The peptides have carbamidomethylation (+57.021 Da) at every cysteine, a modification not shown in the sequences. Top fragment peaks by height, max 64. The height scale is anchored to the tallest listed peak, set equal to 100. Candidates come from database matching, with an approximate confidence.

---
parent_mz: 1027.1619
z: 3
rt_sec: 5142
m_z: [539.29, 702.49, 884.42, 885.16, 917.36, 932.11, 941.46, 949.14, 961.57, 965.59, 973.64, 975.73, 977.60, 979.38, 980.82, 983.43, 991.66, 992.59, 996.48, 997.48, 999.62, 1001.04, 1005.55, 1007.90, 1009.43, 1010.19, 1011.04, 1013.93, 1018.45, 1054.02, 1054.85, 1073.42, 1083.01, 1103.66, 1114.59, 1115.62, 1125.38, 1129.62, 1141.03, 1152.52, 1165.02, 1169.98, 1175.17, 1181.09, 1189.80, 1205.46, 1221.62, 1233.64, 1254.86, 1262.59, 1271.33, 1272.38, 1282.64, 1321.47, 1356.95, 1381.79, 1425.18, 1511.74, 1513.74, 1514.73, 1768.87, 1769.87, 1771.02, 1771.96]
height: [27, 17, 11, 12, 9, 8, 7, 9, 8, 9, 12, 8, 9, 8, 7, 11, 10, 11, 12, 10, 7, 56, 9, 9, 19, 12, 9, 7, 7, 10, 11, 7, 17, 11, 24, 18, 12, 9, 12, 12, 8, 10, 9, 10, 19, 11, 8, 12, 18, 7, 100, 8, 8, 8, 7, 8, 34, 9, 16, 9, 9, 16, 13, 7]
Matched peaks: none made
Plausible peptides: no confident match

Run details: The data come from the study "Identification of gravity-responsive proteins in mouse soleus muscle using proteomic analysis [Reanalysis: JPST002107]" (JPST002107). The sample was obtained from Mus musculus. Sample conditions: strain: C57BL/6J; material: soleus muscle; treatment: hypergravity. Digestion of the proteins employed trypsin. Acquisition instrument: LTQ Orbitrap Elite. Fragments were measured at unit resolution, so match them within 0.5 m/z.